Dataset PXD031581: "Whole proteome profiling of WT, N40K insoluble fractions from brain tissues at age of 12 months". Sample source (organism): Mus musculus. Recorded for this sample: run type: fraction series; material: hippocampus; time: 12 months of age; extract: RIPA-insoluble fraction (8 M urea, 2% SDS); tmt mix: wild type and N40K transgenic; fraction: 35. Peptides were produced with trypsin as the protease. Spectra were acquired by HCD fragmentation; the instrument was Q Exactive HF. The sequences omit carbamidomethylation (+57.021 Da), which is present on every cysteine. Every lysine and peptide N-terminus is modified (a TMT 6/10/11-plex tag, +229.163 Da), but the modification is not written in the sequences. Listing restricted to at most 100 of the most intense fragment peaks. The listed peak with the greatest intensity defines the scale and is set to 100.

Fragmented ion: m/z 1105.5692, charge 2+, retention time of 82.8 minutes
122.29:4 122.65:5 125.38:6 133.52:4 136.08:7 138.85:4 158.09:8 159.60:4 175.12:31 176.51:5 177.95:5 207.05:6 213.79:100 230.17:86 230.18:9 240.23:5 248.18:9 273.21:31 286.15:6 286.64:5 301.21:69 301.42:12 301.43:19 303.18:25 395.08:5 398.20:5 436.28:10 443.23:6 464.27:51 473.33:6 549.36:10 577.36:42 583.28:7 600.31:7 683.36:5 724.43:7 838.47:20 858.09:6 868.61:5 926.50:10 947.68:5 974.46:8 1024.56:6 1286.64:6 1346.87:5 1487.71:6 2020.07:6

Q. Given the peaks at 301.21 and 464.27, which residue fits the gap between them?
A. The distance between the peaks is 163.06, which fits the residue mass of tyrosine (Y), 163.06.

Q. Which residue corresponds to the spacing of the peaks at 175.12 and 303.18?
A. The residue mass of glutamine (Q) is 128.06, which matches the gap of 128.06.

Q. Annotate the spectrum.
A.
175.12	y1 +R
303.18	y2 +Q
600.31	y5 +PAE
301.21	b1 +A
464.27	b2 +Y
577.36	b3 +L
724.43	b4 +F
838.47	b5 +N
1024.56	b7 +SV
158.09	y1-NH3
286.15	y2-NH3
583.28	y5-NH3
273.21	a1
436.28	a2
549.36	a3
136.08	imm(Y)
230.17	whole tag

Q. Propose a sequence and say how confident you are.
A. AYLFNSVVNVGCGPAEQR
Probability correct: 0.99

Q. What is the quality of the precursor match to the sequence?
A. The error is +3.9 ppm, given a calculated m/z of 1105.5649.